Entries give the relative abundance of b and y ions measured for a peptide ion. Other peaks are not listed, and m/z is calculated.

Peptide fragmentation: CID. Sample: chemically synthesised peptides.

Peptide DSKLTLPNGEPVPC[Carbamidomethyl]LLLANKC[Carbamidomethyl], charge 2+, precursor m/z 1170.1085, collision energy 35
(331.161,1) (b3);
(421.186,4) (y3);
(444.245,5) (b4);
(492.223,8) (y4);
(528.272,3) (b10++);
(545.293,5) (b5);
(594.317,4) (y10++);
(605.308,10) (y5);
(626.333,1) (b12++);
(658.377,26) (b6);
(707.365,2) (y12++);
(718.392,6) (y6);
(755.430,1) (b7);
(811.416,1) (b15++);
(831.476,3) (y7);
(841.424,7) (y15++);
(869.473,3) (b8);
(897.966,2) (y16++);
(924.500,2) (b17++);
(926.494,2) (b9);
(948.490,1) (y17++);
(991.506,2) (y8);
(1005.032,2) (y18++);
(1017.040,1) (b19++);
(1055.537,17) (b10);
(1069.079,5) (y19++);
(1081.088,3) (b20++);
(1088.559,75) (y9);
(1112.595,67) (y20++);
(1152.589,9) (b11);
(1187.628,1) (y10);
(1251.658,31) (b12);
(1284.680,42) (y11);
(1348.711,1) (b13);
(1413.723,3) (y12);
(1470.744,9) (y13);
(1508.741,2) (b14);
(1584.787,3) (y14);
(1621.825,4) (b15);
(1681.840,100) (y15);
(1734.909,8) (b16);
(1794.924,9) (y16);
(1847.994,7) (b17);
(1895.972,8) (y17);
(1919.031,7) (b18)

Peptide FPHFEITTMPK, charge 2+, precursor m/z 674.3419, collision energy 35
(244.166,2) (y2);
(245.128,1) (b2);
(289.154,1) (y5++);
(375.206,1) (y3);
(382.187,1) (b3);
(386.195,1) (b6++);
(410.218,1) (y7++);
(436.719,1) (b7++);
(476.254,1) (y4);
(487.243,1) (b8++);
(529.256,1) (b4);
(552.281,100) (y9++);
(552.763,100) (b9++);
(577.301,1) (y5);
(600.808,3) (y10++);
(601.289,2) (b10++);
(658.298,1) (b5);
(690.385,1) (y6);
(771.382,1) (b6);
(819.428,5) (y7);
(872.430,1) (b7);
(966.496,5) (y8);
(973.478,1) (b8);
(1103.555,2) (y9);
(1104.518,3) (b9);
(1200.608,1) (y10);
(1201.571,1) (b10)

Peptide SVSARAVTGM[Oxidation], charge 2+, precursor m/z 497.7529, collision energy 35
(166.053,13) (y1);
(187.108,15) (b2);
(223.075,32) (y2);
(251.143,1) (b5++);
(274.140,2) (b3);
(324.122,82) (y3);
(336.195,1) (b7++);
(345.177,1) (b4);
(361.187,1) (y7++);
(386.719,1) (b8++);
(404.703,30) (y8++);
(415.230,1) (b9++);
(423.191,6) (y4);
(454.237,1) (y9++);
(501.278,1) (b5);
(572.315,6) (b6);
(650.329,6) (y6);
(671.383,100) (b7);
(721.366,6) (y7);
(772.431,54) (b8);
(808.398,62) (y8);
(829.453,11) (b9);
(907.467,1) (y9)

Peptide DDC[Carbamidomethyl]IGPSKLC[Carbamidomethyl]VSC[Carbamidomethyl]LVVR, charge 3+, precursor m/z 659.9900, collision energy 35
(187.132,1) (y3++);
(231.061,1) (b2);
(274.187,3) (y2);
(367.205,2) (y6++);
(373.256,4) (y3);
(391.092,11) (b3);
(437.192,1) (b8++);
(486.340,4) (y4);
(493.734,3) (b9++);
(496.754,1) (y8++);
(504.176,6) (b4);
(553.296,4) (y9++);
(561.197,8) (b5);
(573.750,6) (b10++);
(617.344,5) (y10++);
(623.284,12) (b11++);
(646.370,8) (y5);
(666.800,1) (b12++);
(709.386,29) (y12++);
(733.403,13) (y6);
(737.897,100) (y13++);
(745.282,2) (b7);
(746.815,2) (b13++);
(794.439,23) (y14++);
(803.357,4) (b14++);
(832.471,9) (y7);
(852.891,7) (b15++);
(873.377,2) (b8);
(874.454,6) (y15++);
(902.426,5) (b16++);
(986.461,2) (b9);
(992.502,2) (y8);
(1105.586,1) (y9);
(1146.492,1) (b10);
(1233.681,1) (y10);
(1245.560,1) (b11);
(1332.592,1) (b12)